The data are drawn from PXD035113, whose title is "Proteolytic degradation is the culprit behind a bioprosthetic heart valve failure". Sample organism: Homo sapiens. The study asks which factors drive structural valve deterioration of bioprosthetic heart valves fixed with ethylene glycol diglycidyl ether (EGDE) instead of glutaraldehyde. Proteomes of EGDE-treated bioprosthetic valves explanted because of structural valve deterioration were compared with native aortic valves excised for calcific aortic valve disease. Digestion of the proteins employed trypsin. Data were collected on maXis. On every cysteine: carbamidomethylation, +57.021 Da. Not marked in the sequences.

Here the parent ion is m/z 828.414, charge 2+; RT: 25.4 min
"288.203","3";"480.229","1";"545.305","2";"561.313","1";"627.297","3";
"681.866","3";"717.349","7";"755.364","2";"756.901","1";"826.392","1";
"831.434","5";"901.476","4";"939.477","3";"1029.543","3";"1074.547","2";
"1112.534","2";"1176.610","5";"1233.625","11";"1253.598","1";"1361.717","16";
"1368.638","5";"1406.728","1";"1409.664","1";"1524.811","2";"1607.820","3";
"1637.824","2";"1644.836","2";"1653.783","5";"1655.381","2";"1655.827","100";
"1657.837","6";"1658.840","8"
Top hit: MYKGFQALGDAADIR (confidence 0.99)
Modified residues: none | Elemental formula: C73H114N20O22S | Monoisotopic mass: 1654.8137 Da | Cleavages seen: 10 of 14 | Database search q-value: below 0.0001 | Source protein: Metalloproteinase inhibitor 1 (TIMP1, P01033) | Protein's organism: Homo sapiens
Annotated peaks: 288.203 -> y2, 480.229 -> b4, 545.305 -> y5, 627.297 -> b5, 717.349 -> y7, 755.364 -> b6, 826.392 -> b7, 901.476 -> y9, 939.477 -> b8, 1029.543 -> y10, 1176.610 -> y11, 1233.625 -> y12, 1253.598 -> b12, 1361.717 -> y13, 1368.638 -> b13, 1655.827 -> precursor